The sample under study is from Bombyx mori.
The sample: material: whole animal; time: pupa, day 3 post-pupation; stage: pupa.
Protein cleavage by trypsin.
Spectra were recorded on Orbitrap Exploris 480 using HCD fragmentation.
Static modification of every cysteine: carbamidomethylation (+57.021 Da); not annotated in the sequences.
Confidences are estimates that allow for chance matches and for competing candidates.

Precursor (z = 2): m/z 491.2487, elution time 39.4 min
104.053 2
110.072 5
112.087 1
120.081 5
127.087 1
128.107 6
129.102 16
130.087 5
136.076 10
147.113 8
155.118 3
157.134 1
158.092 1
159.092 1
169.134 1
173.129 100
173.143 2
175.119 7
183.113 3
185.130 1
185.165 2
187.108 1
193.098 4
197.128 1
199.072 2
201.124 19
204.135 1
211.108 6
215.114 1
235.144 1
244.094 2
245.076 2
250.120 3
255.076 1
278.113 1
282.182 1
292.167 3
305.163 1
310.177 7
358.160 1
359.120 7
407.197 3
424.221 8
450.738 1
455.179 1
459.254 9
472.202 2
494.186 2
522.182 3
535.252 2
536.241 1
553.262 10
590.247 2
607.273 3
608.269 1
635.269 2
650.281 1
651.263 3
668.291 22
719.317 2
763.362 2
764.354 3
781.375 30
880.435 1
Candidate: TVLN(+0.98)ENYK
Match confidence: 99%
Modifications: deamidation on N4 | Molecular formula: C43H68N10O16 | Theoretical neutral mass: 980.4815 Da | Mass error: +1.4 ppm | Bond coverage: 7 of 7 | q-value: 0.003
Ions assigned:
104.053 2 unknown
110.072 5 unknown
112.087 1 unknown
120.081 5 unknown
127.087 1 unknown
128.107 6 unknown
129.102 16 y(1)-18
130.087 5 y(1)-17
136.076 10 immonium Y
147.113 8 y(1)
155.118 3 unknown
157.134 1 unknown
158.092 1 unknown
159.092 1 unknown
169.134 1 unknown
173.129 100 a(2)
173.143 2 unknown
175.119 7 unknown
183.113 3 b(2)-18
185.130 1 unknown
185.165 2 unknown
187.108 1 unknown
193.098 4 unknown
197.128 1 unknown
199.072 2 unknown
201.124 19 b(2)
204.135 1 unknown
211.108 6 unknown
215.114 1 unknown
235.144 1 unknown
244.094 2 int. EN
245.076 2 int. N(+0.98)E
250.120 3 int. NY-28
255.076 1 unknown
278.113 1 int. NY
282.182 1 unknown
292.167 3 y(2)-18
305.163 1 unknown
310.177 7 y(2)
358.160 1 int. LN(+0.98)E
359.120 7 int. N(+0.98)EN
407.197 3 y(3)-17
424.221 8 y(3)
450.738 1 unknown
455.179 1 unknown
459.254 9 unknown
472.202 2 int. LN(+0.98)EN
494.186 2 unknown
522.182 3 int. N(+0.98)ENY
535.252 2 y(4)-18
536.241 1 y(4)-17
553.262 10 y(4)
590.247 2 unknown
607.273 3 unknown
608.269 1 unknown
635.269 2 unknown
650.281 1 y(5)-18
651.263 3 y(5)-17
668.291 22 y(5)
719.317 2 unknown
763.362 2 y(6)-18
764.354 3 y(6)-17
781.375 30 y(6)
880.435 1 y(7)